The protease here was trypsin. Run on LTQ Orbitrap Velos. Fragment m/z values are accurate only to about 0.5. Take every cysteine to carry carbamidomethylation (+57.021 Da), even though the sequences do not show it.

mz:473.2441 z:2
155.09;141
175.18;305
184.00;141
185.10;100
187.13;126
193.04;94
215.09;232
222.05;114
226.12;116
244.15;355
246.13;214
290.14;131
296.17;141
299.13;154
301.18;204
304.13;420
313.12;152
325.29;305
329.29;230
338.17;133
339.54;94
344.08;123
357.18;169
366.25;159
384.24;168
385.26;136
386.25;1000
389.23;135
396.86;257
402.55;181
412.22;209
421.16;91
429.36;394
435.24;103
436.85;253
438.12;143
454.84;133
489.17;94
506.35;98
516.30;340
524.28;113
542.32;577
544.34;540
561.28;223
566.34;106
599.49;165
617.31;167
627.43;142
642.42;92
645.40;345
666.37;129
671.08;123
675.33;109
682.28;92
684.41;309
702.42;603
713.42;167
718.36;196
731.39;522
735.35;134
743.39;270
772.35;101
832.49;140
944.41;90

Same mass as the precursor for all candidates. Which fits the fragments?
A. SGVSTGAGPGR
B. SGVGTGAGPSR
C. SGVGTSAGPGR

Chosen: C (SGVGTSAGPGR). Matched b and y ions: 8 for A, 9 for B and 12 for C.

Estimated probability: 99%
Assignments: [(175.18, "y1"), (226.12, "b3-H2O"), (244.15, "b3"), (301.18, "b4"), (329.29, "y3"), (384.24, "b5-H2O"), (386.25, "y4"), (542.32, "b7-H2O"), (544.34, "y6"), (617.31, "b8"), (645.40, "y7"), (702.42, "y8")]